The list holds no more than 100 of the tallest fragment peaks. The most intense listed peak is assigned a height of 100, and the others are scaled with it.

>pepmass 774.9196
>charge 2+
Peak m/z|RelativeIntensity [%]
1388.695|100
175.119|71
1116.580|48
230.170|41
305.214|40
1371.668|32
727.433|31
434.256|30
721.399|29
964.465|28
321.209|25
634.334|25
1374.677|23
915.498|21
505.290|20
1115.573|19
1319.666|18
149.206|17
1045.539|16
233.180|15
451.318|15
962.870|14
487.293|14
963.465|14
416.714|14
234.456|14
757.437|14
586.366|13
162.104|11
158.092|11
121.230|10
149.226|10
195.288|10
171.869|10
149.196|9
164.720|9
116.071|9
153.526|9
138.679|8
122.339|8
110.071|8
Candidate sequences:
1. [+304.2071]-EAEQSNVALQR, 99%
Modified residues: a TMTpro tag on the N-terminus
Formula: C58[13C]7H110N18[15N]2O23
Precursor error: +1.2 ppm
Bonds covered: 6 of 10
Order taken from the database: Q4-N6, A8-Q10
Peak labels:
158.09 → y1-NH3
175.12 → y1
305.21 → tag ion
434.26 → b1
487.29 → y4
505.29 → b2
586.37 → y5
634.33 → b3
915.50 → y8
963.47 → b6
1115.57 → y10

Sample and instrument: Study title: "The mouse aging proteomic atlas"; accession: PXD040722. Organism: Mus musculus. Experimental condition: strain: C57BL/6J; genotype: wild type; mixed in run: ages 6, 15, 24 and 30 months. Protein digestion was performed with trypsin. Which instrument? Orbitrap Fusion Lumos.